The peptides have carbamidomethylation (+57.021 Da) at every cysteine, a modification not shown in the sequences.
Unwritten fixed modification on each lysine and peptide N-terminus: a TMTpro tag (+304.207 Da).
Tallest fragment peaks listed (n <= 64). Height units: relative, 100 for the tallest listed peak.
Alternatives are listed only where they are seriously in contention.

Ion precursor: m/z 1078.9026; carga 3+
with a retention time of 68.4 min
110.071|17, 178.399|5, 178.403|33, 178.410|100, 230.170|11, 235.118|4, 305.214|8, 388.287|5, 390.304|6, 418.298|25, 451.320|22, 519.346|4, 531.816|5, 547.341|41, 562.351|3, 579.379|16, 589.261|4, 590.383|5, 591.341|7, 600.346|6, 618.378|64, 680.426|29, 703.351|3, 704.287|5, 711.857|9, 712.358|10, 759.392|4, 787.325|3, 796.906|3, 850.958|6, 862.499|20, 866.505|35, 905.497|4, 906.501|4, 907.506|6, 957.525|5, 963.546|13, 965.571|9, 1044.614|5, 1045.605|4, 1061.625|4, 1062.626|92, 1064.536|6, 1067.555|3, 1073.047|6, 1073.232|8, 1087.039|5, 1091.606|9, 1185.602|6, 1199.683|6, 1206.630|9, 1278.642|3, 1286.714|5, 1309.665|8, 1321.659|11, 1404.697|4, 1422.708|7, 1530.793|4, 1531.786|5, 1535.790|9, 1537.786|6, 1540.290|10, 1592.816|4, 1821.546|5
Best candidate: LEAPFTQDDTLGLENSHPVWTQK
Reliability: 99%
Mods: only the fixed ones
Chemical formula: C133[13C]14H226N32[15N]4O45
Calculated monoisotopic mass: 3233.6854 Da
Precursor error: +0.2 ppm
Share of listed intensity explained: 66%
Protein's organism: Homo sapiens
Observed mass: 3233.686 Da
Marked peaks: 1062.626 y6+; 618.378 b3+; 547.341 b2+; 866.505 y4+; 680.426 y3+; 418.298 b1+; 451.320 y1+; 862.499 b5+; 110.071 immonium H; 579.379 y2+; 963.546 b6+; 1321.659 b9+; 965.571 y5+; 1091.606 b7+; 1206.630 b8+; 1535.790 b11+; 305.214 intact tag; 1073.232 prec-NH3+++; 591.341 y7-H2O++; 1422.708 b10+; 1199.683 y7+; 390.304 a1+; 600.346 y7++; 590.383 a3+; 1087.039 b17++; 1286.714 y8+; 1044.614 y6-H2O+; 957.525 y14++; 704.287 internal PFTQDD; 531.816 y6++; 1045.605 y6-NH3+; 235.118 internal HP; 519.346 a2+; 1592.816 b12+; 1404.697 b10-H2O+; 589.261 internal PFTQD; 562.351 y2-NH3+

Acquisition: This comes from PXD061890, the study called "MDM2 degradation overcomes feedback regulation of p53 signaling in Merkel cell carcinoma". The biological source of the sample is Homo sapiens. The protease here was trypsin. MS/MS on Orbitrap Fusion Lumos, fragmentation by HCD.